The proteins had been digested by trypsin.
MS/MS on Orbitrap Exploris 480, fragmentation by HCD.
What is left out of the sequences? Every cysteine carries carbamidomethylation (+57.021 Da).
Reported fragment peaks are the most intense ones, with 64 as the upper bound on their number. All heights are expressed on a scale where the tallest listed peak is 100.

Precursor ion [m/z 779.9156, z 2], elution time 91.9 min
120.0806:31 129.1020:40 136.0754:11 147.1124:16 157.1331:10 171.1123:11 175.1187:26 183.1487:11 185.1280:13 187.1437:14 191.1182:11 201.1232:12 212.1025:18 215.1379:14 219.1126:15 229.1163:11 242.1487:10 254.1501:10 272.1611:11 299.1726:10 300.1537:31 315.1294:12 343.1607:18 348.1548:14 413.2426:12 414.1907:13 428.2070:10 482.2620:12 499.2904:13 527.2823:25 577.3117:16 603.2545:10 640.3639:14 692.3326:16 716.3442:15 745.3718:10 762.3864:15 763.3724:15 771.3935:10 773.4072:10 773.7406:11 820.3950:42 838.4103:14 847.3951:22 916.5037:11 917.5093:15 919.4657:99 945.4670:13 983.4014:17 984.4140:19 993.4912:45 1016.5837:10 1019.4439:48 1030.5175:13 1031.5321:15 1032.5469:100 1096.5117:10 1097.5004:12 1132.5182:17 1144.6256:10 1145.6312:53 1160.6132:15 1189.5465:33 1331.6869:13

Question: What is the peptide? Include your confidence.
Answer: {"AGVDALIVQDMGITR": "99%"}

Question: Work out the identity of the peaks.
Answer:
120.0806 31 none
129.1020 40 none
136.0754 11 none
147.1124 16 none
157.1331 10 none
171.1123 11 none
175.1187 26 y(1)
183.1487 11 none
185.1280 13 none
187.1437 14 none
191.1182 11 none
201.1232 12 none
212.1025 18 none
215.1379 14 none
219.1126 15 none
229.1163 11 none
242.1487 10 none
254.1501 10 int GIT-H2O
272.1611 11 int GIT
299.1726 10 none
300.1537 31 int DAL
315.1294 12 none
343.1607 18 b(4)
348.1548 14 none
413.2426 12 none
414.1907 13 b(5)
428.2070 10 none
482.2620 12 none
499.2904 13 none
527.2823 25 b(6)
577.3117 16 y(5)
603.2545 10 none
640.3639 14 b(7)
692.3326 16 y(6)
716.3442 15 none
745.3718 10 none
762.3864 15 none
763.3724 15 none
771.3935 10 p-NH3²⁺
773.4072 10 none
773.7406 11 none
820.3950 42 y(7)
838.4103 14 none
847.3951 22 none
916.5037 11 none
917.5093 15 none
919.4657 99 y(8)
945.4670 13 none
983.4014 17 none
984.4140 19 none
993.4912 45 none
1016.5837 10 none
1019.4439 48 none
1030.5175 13 none
1031.5321 15 none
1032.5469 100 y(9)
1096.5117 10 none
1097.5004 12 none
1132.5182 17 none
1144.6256 10 none
1145.6312 53 y(10)
1160.6132 15 none
1189.5465 33 none
1331.6869 13 y(12)